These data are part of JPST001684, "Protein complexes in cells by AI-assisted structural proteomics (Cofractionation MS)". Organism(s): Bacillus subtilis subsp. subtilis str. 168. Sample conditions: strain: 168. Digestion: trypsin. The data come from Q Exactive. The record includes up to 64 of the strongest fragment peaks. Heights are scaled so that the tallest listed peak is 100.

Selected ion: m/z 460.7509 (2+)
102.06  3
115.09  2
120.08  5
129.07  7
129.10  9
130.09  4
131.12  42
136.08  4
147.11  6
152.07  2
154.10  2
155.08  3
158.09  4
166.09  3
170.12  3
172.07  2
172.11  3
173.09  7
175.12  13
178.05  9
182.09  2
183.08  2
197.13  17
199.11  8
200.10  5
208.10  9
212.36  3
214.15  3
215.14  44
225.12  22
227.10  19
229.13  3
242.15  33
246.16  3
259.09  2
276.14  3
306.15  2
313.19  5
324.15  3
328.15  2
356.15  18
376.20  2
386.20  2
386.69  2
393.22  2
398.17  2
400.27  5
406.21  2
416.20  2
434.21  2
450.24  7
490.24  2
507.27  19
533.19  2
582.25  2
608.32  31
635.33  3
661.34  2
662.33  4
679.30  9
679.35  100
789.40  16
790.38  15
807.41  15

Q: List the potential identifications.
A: IQATGGFAR (0.99)

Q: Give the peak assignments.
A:
* 120.08 = imm F
* 155.08 = internal AT-18
* 158.09 = y1-17
* 172.11 = internal QA-28
* 173.09 = internal AT
* 175.12 = y1
* 200.10 = internal QA
* 214.15 = a2
* 225.12 = b2-17
* 229.13 = y2-17
* 242.15 = b2
* 246.16 = y2
* 276.14 = internal GFA
* 313.19 = b3
* 376.20 = y3-17
* 393.22 = y3
* 450.24 = y4
* 490.24 = y5-17
* 507.27 = y5
* 608.32 = y6
* 661.34 = y7-18
* 662.33 = y7-17
* 679.35 = y7
* 789.40 = y8-18
* 790.38 = y8-17
* 807.41 = y8

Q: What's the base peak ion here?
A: Ion: y7. m/z: 679.35. Corresponds to the last 7 residues (ATGGFAR), charge 1+.

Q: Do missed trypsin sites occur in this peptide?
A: No.

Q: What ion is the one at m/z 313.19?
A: It is b3 at m/z 313.19: the first 3 residues (IQA), charge 1+.